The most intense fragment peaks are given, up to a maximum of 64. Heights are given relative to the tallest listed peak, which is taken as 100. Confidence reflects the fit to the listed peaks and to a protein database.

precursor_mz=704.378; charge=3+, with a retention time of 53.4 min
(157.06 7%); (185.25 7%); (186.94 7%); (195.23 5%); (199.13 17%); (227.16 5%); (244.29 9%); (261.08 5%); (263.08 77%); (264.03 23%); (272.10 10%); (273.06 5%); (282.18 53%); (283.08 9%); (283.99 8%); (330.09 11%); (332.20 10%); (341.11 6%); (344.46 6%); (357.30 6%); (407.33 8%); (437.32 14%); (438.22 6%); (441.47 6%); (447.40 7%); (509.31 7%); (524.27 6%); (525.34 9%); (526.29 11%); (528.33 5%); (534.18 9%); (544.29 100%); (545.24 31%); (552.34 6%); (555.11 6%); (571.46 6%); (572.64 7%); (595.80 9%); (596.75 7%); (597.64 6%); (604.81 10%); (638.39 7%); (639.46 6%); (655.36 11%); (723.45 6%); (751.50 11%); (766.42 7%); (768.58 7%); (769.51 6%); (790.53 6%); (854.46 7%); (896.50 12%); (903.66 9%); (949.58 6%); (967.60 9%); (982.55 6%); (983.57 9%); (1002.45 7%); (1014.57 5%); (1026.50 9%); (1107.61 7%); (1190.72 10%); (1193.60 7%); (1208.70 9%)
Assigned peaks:
263.08	y2
447.40	y4
544.29	y5
227.16	b2
655.36	b6
768.58	b7
896.50	b8
967.60	b9
332.20	y3-H2O
526.29	y5-H2O
509.31	b5-H2O
638.39	b6-NH3
751.50	b7-NH3
949.58	b9-H2O
1107.61	b11-H2O
1208.70	b12-H2O
604.81	b12-H2O^2
199.13	a2
545.24	y5 13C
Ranking:
1. LIGWGQIQAGTTIEVPPSPF - 90%
PTMs: none
Formula: C99H151N23O28
Share of listed intensity explained: 48%
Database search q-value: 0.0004
Observed mass: 2110.112 Da
Stretches of unproven order: G3-Q6, G10-V15, P17-S18, P19-F20

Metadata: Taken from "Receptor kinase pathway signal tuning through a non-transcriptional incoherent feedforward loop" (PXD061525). The sample originates from Arabidopsis thaliana. Protein cleavage by trypsin. Measurements were performed with Orbitrap Fusion as the instrument. Fragment m/z values are accurate only to about 0.5.